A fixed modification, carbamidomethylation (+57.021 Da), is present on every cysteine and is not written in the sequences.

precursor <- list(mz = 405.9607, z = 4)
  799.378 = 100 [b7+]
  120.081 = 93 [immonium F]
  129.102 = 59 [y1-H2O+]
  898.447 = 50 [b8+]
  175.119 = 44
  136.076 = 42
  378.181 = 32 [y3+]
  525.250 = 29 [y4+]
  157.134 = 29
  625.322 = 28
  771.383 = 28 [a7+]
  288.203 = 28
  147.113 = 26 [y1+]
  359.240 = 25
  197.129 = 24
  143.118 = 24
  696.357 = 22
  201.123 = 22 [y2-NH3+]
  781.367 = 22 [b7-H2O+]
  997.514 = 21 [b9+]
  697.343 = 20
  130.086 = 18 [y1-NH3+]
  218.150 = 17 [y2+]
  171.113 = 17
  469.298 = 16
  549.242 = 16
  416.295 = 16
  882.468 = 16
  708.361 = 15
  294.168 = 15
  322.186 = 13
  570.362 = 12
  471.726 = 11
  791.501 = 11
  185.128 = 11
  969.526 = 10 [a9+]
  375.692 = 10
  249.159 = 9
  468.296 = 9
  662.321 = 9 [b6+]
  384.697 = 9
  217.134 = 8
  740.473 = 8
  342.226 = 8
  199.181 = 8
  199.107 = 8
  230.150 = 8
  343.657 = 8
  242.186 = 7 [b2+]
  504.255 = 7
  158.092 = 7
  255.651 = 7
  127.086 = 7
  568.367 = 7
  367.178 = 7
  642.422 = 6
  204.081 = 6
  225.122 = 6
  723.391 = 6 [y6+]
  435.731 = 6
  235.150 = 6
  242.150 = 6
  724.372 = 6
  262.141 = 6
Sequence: KIM[Oxidation]DASHVVVFCAK [90%]; or KM[Oxidation]LDASHVVVFCAK [5%]
The evidence is split between these peptides.
PTMs: oxidation on M3
Calculated monoisotopic mass: 1619.8164 Da
Precursor error: -1.6 ppm
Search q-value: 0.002
Protein: Oxygen-insensitive NAD(P)H nitroreductase (nfsB, A0A7H8UKH5)
Residues: 74-87
Taxon: Enterobacter cloacae
Order not shown by the fragments: K1-I2, M3-S6

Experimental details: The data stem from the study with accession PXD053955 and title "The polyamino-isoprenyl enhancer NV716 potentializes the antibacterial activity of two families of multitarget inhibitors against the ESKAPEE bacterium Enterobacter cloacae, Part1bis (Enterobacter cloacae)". The sample material stems from Enterobacter cloacae. Experimental condition: strain: ATCC 23355; material: cell lysate; extract: streptavidin enrichment of click-labelled proteins. The protease here was trypsin. What were the spectra measured on? Q Exactive Plus. Fragments with a clear isotope pattern were recalculated as singly charged ions.